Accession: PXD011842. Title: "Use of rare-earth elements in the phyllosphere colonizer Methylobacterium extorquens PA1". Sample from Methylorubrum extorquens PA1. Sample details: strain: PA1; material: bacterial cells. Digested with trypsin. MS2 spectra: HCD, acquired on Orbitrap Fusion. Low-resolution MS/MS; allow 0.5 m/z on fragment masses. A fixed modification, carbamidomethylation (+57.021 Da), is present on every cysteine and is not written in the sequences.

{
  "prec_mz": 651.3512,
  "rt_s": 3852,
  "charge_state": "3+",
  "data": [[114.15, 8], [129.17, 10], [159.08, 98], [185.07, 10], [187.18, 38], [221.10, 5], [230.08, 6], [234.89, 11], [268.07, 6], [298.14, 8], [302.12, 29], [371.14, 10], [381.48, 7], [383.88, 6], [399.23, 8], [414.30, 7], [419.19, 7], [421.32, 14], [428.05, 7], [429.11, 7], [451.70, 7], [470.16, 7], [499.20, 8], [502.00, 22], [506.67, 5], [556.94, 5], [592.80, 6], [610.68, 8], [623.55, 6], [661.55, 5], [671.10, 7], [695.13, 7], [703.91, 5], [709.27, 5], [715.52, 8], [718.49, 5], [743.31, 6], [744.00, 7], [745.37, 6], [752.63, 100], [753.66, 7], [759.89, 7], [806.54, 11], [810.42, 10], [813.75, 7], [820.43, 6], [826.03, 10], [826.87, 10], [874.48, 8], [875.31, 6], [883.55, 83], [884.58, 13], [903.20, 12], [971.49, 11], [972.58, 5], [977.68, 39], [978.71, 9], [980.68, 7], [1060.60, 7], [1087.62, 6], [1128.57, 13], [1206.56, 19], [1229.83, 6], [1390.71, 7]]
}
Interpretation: SVDFPSLTKPLFEDTKK
How sure: 99%
PTMs: none | Elemental formula: C90H142N20O28 | Theoretical neutral mass: 1951.0302 Da | Mass error: +0.8 ppm | Intensity explained: 57% | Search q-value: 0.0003 | Protein match: Serine--glyoxylate aminotransferase (KEC54_10185, A0AAX3WMZ9) | Position in protein: 37-53 | Observed mass: 1951.032 Da
Annotated peaks:
752.63: y13++
159.08: a2
883.55: y15++
977.68: y8
187.18: b2
302.12: b3
502.00: y13+++
1206.56: y10
421.32: a4
826.03: y14++
129.17: y1-H2O
978.71: y8 M+1
874.48: y15-H2O++
1087.62: y9-H2O
703.91: y12++